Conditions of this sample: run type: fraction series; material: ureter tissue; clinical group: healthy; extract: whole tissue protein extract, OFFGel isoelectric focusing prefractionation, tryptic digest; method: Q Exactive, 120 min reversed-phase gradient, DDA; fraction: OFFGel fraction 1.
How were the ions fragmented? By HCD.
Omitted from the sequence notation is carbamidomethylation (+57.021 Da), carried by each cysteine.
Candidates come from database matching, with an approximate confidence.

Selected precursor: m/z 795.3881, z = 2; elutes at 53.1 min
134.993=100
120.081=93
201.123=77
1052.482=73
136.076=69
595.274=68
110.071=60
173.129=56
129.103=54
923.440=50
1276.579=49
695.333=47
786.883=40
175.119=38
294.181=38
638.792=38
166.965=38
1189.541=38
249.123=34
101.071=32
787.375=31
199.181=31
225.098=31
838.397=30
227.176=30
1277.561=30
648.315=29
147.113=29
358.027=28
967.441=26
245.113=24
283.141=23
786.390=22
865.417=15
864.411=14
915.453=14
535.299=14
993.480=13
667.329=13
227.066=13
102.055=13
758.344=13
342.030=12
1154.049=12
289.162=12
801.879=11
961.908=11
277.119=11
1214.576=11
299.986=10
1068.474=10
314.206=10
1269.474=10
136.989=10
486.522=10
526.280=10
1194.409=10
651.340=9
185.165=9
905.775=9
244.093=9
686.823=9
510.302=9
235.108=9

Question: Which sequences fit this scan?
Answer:
1) SILSHEEQMFVNR - 0.99

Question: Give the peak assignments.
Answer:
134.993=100 [?]
120.081=93 [Imm-F]
201.123=77 [b2]
1052.482=73 [y8]
136.076=69 [?]
595.274=68 [y9 2+]
110.071=60 [Imm-H]
173.129=56 [a2]
129.103=54 [?]
923.440=50 [y7]
1276.579=49 [y10]
695.333=47 [y11 2+]
786.883=40 [parent-NH3 2+]
175.119=38 [y1]
294.181=38 [?]
638.792=38 [y10 2+]
166.965=38 [?]
1189.541=38 [y9]
249.123=34 [?]
101.071=32 [Imm-Q]
787.375=31 [?]
199.181=31 [IL-CO internal]
225.098=31 [SH internal]
838.397=30 [?]
227.176=30 [IL internal]
1277.561=30 [?]
648.315=29 [?]
147.113=29 [?]
358.027=28 [?]
967.441=26 [?]
245.113=24 [?]
283.141=23 [?]
786.390=22 [parent-H2O 2+]
865.417=15 [?]
864.411=14 [?]
915.453=14 [?]
535.299=14 [y4]
993.480=13 [?]
667.329=13 [?]
227.066=13 [?]
102.055=13 [Imm-E]
758.344=13 [?]
342.030=12 [?]
1154.049=12 [?]
289.162=12 [y2]
801.879=11 [?]
961.908=11 [?]
277.119=11 [?]
1214.576=11 [?]
299.986=10 [?]
1068.474=10 [?]
314.206=10 [b3]
1269.474=10 [?]
136.989=10 [?]
486.522=10 [?]
526.280=10 [?]
1194.409=10 [?]
651.340=9 [?]
185.165=9 [?]
905.775=9 [?]
244.093=9 [?]
686.823=9 [y11-NH3 2+]
510.302=9 [?]
235.108=9 [?]

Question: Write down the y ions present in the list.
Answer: y1, y2, y4, y7, y8, y9, y10 and y11.

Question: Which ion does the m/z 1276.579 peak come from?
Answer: m/z 1276.579 is identified as y10, representing the last 10 residues (SHEEQMFVNR), charge 1+.